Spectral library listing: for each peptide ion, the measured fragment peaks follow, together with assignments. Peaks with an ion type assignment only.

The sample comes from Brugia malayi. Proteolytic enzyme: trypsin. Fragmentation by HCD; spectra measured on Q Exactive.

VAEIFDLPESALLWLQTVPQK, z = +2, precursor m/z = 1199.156
1) 1609.894;29.96 "y14"
2) 1112.643;5.83 "y9"
3) 999.561;16.21 "y8"
4) 813.481;11.37 "y7"
5) 788.417;20.01 "b7"
6) 700.399;8.41 "y6"
7) 675.333;17.30 "b6"
8) 657.323;6.37 "b6-H2O"
9) 611.339;11.39 "internal PESALL"
10) 498.255;13.67 "internal PESAL"
11) 471.292;8.51 "y4"
12) 413.236;11.33 "b4"
13) 385.244;13.05 "a4"
14) 385.171;12.27 "internal PESA"
15) 376.186;25.22 "internal IFD"
16) 372.223;100.00 "y3"
17) 325.186;8.32 "internal VPQ"
18) 314.170;12.94 "internal AEI"
19) 314.134;17.32 "internal PES"
20) 300.171;10.90 "internal LW"
21) 300.155;57.08 "b3"
22) 296.123;12.60 "internal PES-H2O"
23) 275.171;6.77 "y2"
24) 272.175;8.33 "internal LW-CO"
25) 272.160;12.99 "a3"
26) 263.102;16.64 "internal FD"
27) 261.159;7.97 "internal IF"
28) 258.144;13.42 "y2-NH3"
29) 257.160;6.40 "y2-H2O"
30) 243.134;10.85 "internal EI"
31) 233.164;8.84 "internal IF-CO"
32) 229.118;10.47 "internal DL"
33) 227.102;24.91 "internal PE"
34) 226.118;34.57 "internal PQ"
35) 215.139;19.67 "internal EI-CO"
36) 201.123;7.40 "internal TV"
37) 201.087;29.83 "internal AE"
38) 199.107;11.98 "internal PE-CO"
39) 198.124;6.97 "internal PQ-CO"
40) 197.128;16.64 "internal VP"
41) 171.113;74.32 "b2"
42) 159.091;19.14 "imm W"
43) 143.118;31.05 "a2"
44) 129.102;9.81 "y1-H2O"
45) 120.081;43.99 "imm F"
46) 102.055;12.31 "imm E"
47) 101.071;6.68 "imm Q"
Confidence: high